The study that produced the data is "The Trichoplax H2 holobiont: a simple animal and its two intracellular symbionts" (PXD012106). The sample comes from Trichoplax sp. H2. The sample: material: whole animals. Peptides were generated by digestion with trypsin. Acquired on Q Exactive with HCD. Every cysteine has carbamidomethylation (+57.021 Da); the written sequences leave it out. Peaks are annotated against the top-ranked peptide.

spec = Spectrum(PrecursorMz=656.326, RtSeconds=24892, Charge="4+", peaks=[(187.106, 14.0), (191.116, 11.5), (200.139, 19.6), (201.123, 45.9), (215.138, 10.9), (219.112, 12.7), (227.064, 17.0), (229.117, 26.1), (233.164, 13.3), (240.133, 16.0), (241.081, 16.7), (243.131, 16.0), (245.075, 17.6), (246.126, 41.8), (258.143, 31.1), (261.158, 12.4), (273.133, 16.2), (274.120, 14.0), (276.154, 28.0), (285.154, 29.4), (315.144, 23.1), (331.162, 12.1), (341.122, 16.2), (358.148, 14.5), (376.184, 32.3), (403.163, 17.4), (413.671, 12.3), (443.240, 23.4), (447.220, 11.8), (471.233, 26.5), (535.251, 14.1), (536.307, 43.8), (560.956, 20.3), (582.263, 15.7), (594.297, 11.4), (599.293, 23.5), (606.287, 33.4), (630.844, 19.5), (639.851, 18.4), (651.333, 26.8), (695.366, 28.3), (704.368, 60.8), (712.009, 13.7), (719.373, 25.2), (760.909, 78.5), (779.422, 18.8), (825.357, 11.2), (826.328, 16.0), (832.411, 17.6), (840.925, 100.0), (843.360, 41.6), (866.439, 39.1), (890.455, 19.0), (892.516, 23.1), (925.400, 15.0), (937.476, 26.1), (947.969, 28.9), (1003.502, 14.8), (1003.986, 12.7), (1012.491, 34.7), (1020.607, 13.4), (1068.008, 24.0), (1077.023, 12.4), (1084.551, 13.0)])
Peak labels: 276.154 y(2); 536.307 y(4); 651.333 y(5); 779.422 y(6); 892.516 y(7); 1020.607 y(8); 639.851 y(10)++; 704.368 y(11)++; 760.909 y(12)++; 840.925 y(13)++; 560.956 y(13)+++; 890.455 y(14)++; 947.969 y(15)++; 1012.491 y(16)++; 285.154 b(3); 471.233 b(4); 599.293 b(5); 843.360 b(7); 258.143 y(2)-H2O; 630.844 y(10)-H2O++; 695.366 y(11)-H2O++; 832.411 y(13)-NH3++; 1003.502 y(16)-H2O++; 1003.986 y(16)-NH3++; 1068.008 y(17)-NH3++; 582.263 b(5)-NH3; 825.357 b(7)-H2O; 826.328 b(7)-NH3; 925.400 b(8)-NH3; 443.240 a(4); 215.138 int LE-CO; 227.064 int ED-H2O; 233.164 int FL-CO; 243.131 int LE; 245.075 int ED; 246.126 int CL-CO; 261.158 int FL; 274.120 int CL; 315.144 int WQ; 358.148 int GNW; 376.184 int DFL; 403.163 int CLE
Suggested sequence: IGNWQEDVCLEEEKLKDFLEK
Estimated confidence: secure
PTMs: only the fixed ones
Molecular formula: C116H180N28O39S
Bonds covered: 15 of 20
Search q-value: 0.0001
Measured neutral mass: 2621.275 Da
Order taken from the database: I1-N3, F18-L19, E20-K21